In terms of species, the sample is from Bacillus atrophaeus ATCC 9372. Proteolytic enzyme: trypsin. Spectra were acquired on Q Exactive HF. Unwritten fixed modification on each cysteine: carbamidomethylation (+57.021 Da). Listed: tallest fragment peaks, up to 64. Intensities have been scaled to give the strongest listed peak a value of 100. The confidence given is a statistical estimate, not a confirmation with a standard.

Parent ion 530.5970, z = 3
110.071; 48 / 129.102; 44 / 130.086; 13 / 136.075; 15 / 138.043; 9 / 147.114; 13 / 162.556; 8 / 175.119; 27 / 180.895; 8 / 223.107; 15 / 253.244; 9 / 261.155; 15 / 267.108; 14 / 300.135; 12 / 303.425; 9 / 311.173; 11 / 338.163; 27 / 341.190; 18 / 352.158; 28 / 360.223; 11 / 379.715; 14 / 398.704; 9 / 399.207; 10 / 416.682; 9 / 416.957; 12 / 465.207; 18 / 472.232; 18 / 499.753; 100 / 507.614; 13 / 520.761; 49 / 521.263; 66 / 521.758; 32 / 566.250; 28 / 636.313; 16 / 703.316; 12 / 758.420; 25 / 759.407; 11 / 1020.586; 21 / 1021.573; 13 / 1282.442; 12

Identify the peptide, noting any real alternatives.
HEIEGHEPMAVVNK (confidence 0.99)

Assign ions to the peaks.
110.071 = imm. H | 129.102 = y1-H2O | 130.086 = y1-NH3 | 147.114 = y1 | 261.155 = y2 | 267.108 = b2 | 300.135 = PMA internal | 352.158 = b6²⁺ | 360.223 = y3 | 379.715 = y7²⁺ | 399.207 = PMAV internal | 416.682 = b7²⁺ | 465.207 = b8²⁺ | 566.250 = b5 | 703.316 = b6 | 758.420 = y7

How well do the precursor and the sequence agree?
The expected m/z is 530.5962, making the error +1.5 ppm.

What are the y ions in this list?
y1, y2, y3 and y7.